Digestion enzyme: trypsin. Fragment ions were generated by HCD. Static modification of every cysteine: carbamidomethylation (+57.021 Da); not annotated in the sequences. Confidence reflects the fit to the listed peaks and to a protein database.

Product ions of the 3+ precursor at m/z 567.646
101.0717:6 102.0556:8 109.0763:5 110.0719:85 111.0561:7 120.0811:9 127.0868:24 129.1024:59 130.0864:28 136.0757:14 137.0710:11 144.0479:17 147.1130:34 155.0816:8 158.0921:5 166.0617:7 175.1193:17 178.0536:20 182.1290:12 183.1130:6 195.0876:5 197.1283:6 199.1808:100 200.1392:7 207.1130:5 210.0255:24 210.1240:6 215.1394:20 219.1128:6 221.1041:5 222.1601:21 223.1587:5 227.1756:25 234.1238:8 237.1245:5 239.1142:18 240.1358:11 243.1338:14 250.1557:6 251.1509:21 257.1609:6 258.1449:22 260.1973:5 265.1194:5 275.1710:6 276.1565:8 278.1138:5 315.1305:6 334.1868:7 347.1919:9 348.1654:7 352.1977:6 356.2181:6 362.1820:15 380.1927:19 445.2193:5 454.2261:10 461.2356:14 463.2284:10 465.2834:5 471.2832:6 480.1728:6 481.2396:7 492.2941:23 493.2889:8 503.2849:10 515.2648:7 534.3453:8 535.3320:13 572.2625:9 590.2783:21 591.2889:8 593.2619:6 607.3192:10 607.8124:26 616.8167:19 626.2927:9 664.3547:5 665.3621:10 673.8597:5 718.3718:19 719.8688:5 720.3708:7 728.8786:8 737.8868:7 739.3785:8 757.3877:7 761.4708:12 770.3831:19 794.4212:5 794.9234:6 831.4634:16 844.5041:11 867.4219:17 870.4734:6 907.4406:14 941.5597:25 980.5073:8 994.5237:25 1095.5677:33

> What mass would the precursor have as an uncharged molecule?
Mass (neutral) 1699.916 Da, computed as (m/z − 1.00728) × 3.

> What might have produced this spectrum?
LLELHTYLKENAEK - secure

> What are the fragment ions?
147.1130 -> y1, 276.1565 -> y2, 347.1919 -> y3, 461.2356 -> y4, 590.2783 -> y5, 718.3718 -> y6, 831.4634 -> y7, 994.5237 -> y8, 1095.5677 -> y9, 616.8167 -> y10++, 737.8868 -> y12++, 794.4212 -> y13++, 227.1756 -> b2, 356.2181 -> b3, 870.4734 -> b7, 129.1024 -> y1-H2O, 130.0864 -> y1-NH3, 258.1449 -> y2-H2O, 572.2625 -> y5-H2O, 607.8124 -> y10-H2O++, 664.3547 -> y11-H2O++, 728.8786 -> y12-H2O++, 199.1808 -> a2, 215.1394 -> internal LE-CO, 221.1041 -> internal HT-H2O, 237.1245 -> internal TY-CO, 239.1142 -> internal HT, 243.1338 -> internal LE, 251.1509 -> internal LH, 265.1194 -> internal TY, 315.1305 -> internal ENA, 334.1868 -> internal LHT-H2O, 352.1977 -> internal LHT, 362.1820 -> internal ELH-H2O, 380.1927 -> internal ELH, 481.2396 -> internal ELHT, 515.2648 -> internal LHTY, 102.0556 -> imm(E), 110.0719 -> imm(H), 136.0757 -> imm(Y), 794.9234 -> y13++ isotope
Probably co-isolated: QVHYDFGLR [z=2] - 175.1193 -> y1, 492.2941 -> y4, 607.3192 -> y5, 770.3831 -> y6, 907.4406 -> y7